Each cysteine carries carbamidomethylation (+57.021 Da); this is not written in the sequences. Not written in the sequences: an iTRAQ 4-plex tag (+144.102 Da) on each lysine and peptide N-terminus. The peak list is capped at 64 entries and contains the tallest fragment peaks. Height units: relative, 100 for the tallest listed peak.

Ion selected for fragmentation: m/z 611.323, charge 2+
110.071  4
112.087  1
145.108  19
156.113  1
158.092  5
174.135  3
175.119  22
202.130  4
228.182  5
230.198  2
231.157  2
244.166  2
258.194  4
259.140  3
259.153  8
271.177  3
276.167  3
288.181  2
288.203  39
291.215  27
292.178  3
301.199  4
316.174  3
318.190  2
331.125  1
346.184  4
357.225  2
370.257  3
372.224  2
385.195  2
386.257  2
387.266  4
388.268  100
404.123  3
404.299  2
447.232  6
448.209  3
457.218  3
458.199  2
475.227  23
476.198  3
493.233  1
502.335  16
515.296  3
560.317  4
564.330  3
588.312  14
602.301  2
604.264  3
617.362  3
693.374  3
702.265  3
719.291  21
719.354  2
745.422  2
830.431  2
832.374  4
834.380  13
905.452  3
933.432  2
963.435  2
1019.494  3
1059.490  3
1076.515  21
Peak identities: y1 +K = 291.22; y2 +P = 388.27; b1 +N = 259.15; b2 +S = 346.18; b3 +E = 475.23; b4 +L = 588.31; b5 +M = 719.35; b6 +D = 834.38; y2-H2O = 370.26; b3-H2O = 457.22; b3-NH3 = 458.20; a1 = 231.16; a2 = 318.19; a3 = 447.23; a4 = 560.32; cleaved tag = 145.11
Hits:
* NSELMDPK | 99%
PTMs: only the fixed ones
Chemical formula: C46[13C]6H88N12[15N]2O17S
Calculated monoisotopic mass: 1220.6315 Da
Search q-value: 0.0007
Protein: Golgi apparatus protein 1 (Glg1, Q61543)
Observed mass: 1220.631 Da
Order not shown by the fragments: none

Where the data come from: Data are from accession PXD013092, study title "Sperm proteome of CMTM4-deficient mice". Taxon: Mus musculus. Sample conditions: material: sperm; itraq mix: Cmtm4 knockout and wild type. The protease here was trypsin. The instrument in this experiment was Q Exactive.